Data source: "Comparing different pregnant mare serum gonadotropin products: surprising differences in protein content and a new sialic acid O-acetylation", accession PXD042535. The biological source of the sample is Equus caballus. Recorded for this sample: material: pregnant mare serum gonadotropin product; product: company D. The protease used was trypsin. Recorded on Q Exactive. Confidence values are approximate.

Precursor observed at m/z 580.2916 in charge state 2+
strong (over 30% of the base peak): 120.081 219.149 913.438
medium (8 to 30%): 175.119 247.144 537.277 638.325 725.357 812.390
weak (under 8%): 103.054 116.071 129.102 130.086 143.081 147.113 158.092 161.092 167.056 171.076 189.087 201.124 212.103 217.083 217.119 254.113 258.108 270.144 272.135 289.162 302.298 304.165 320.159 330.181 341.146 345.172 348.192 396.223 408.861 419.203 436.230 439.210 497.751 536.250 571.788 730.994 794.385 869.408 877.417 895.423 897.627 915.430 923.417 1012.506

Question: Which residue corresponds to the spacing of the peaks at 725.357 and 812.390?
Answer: Difference 87.033, in line with serine (S) (residue mass 87.032).

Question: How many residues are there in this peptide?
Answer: A total of 10 residues.

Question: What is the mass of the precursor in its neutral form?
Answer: Taking the proton mass 1.00728 off the m/z and then multiplying by 2 gives 1158.569 Da.

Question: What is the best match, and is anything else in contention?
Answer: FVTSSTTFNR
Est. probability: 99%

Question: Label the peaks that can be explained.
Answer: [(120.08, "imm(F)"), (158.09, "y1-NH3"), (161.09, "internal-TS-CO"), (171.08, "internal-TS-H2O"), (175.12, "y1"), (189.09, "internal-TS"), (201.12, "internal-VT"), (219.15, "a2"), (247.14, "b2"), (272.14, "y2-NH3"), (289.16, "y2"), (330.18, "b3-H2O"), (348.19, "b3"), (419.20, "y3-NH3"), (436.23, "y3"), (497.75, "y9-H2O^2"), (537.28, "y4"), (638.33, "y5"), (725.36, "y6"), (794.39, "y7-H2O"), (812.39, "y7"), (895.42, "y8-H2O"), (913.44, "y8"), (1012.51, "y9")]

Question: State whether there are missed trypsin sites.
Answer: No.

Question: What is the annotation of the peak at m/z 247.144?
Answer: The peak at m/z 247.144 is the ion b2, which here means the first 2 residues (FV), charge 1+.